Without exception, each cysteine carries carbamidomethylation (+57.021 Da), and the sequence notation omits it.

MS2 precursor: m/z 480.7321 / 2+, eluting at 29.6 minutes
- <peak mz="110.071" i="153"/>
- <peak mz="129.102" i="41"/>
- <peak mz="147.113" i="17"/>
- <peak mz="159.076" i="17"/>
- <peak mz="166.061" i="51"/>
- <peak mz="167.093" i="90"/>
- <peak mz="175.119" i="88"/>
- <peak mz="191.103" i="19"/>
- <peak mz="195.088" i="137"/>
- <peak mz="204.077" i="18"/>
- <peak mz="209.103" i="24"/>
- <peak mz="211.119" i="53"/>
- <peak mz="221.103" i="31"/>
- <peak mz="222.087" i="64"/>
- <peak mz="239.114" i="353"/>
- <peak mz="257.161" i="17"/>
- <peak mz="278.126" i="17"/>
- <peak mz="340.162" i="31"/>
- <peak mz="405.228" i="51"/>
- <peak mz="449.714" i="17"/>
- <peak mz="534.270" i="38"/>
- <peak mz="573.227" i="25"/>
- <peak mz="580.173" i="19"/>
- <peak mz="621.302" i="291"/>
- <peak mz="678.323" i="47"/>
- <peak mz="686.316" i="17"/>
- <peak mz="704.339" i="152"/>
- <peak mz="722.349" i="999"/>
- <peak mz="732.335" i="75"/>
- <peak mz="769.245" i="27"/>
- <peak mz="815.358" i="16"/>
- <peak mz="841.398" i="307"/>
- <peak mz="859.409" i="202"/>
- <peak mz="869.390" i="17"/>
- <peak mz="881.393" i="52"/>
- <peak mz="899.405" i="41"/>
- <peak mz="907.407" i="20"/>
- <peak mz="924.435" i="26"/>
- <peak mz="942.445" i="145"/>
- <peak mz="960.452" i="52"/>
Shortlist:
  THTSEMVR [confident]
Error: +0.2 ppm; Bonds covered: 6 of 7; Order not shown by the fragments: M6-V7
Fragment annotation:
ion	m/z
immonium H	110.071
y(1)	175.119
a(2)	211.119
b(2)-H2O	221.103
b(2)	239.114
y(2)-NH3	257.161
b(3)	340.162
y(3)	405.228
y(4)	534.270
y(5)	621.302
y(6)-H2O	704.339
y(6)	722.349
y(7)-H2O	841.398
y(7)	859.409
precursor	960.452

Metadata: The proteins underwent trypsin digestion. Which instrument? Orbitrap Exploris 480.